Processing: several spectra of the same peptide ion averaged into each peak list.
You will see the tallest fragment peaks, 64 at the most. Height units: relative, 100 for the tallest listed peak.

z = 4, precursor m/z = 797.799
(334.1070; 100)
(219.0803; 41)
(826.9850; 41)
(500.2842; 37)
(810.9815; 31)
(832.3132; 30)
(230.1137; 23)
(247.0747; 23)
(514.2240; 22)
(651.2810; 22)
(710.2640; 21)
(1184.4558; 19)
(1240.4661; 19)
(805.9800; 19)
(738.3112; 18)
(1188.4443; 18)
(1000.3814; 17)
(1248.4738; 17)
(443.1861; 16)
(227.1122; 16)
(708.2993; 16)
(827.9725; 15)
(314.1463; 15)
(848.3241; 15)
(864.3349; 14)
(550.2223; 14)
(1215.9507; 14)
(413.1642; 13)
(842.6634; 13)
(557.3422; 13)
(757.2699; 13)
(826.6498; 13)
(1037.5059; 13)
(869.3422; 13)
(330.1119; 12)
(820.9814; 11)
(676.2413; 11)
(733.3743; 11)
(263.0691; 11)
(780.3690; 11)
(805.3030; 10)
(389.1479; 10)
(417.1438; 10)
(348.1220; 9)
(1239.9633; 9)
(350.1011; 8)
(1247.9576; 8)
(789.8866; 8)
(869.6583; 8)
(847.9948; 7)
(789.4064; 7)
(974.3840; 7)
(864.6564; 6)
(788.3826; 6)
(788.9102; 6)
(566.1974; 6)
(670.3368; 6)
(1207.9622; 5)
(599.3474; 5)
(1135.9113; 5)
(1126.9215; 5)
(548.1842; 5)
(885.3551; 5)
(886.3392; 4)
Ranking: {"SMDMTQPEGEHSAHEGM(ox)EGMDM(ox)SHAESAH": "75%", "SMDMTQPEGEHSAHEGMEGM(ox)DM(ox)SHAESAH": "5%", "SMDMTQPEGEHSAHEGM(ox)EGM(ox)DMSHAESAH": "5%", "none of these": "15%"}
The peaks do not settle the modification site.
Peaks accounted for, taking the likeliest candidate:
m/z 219.0803: b_2
m/z 227.1122: y_2
m/z 314.1463: y_3
m/z 330.1119: int. DMT-H2O
m/z 334.1070: b_3
m/z 348.1220: int. DMT
m/z 350.1011: int. DM(ox)S
m/z 413.1642: int. PEGE
m/z 443.1861: y_4
m/z 514.2240: y_5
m/z 548.1842: b_5-H2O
m/z 550.2223: int. PEGEH
m/z 566.1974: b_5
m/z 651.2810: y_6
m/z 676.2413: b_6-H2O
m/z 738.3112: y_7
m/z 832.3132: y_23+++
m/z 885.3551: y_8
m/z 1000.3814: y_9
m/z 1188.4443: y_11
m/z 1247.9576: y_23++
m/z 1248.4738: y_23++ 13C

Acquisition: Biological source: Escherichia coli. Peptide fragmentation: HCD.